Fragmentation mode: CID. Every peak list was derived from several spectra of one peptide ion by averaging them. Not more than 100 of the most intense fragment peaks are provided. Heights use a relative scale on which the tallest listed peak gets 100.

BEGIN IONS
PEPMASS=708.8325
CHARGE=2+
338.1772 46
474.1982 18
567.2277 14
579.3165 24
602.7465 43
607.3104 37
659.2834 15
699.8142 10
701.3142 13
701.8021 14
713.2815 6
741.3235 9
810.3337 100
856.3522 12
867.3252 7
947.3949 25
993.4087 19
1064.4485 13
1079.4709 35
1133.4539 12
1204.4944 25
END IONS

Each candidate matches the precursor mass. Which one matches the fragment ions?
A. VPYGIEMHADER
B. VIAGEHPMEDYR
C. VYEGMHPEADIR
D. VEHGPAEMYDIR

B

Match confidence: confident
Identified fragments: y6 = 810.3337, y2 = 338.1772, y10(2+) = 602.7465, b6 = 607.3104, b10 = 1079.4709, y7 = 947.3949, y10 = 1204.4944, a6 = 579.3165, y7(2+) = 474.1982, y11(2+) = 659.2834, y9(2+) = 567.2277, y9 = 1133.4539, p-H2O(2+) = 699.8142, y5 = 713.2815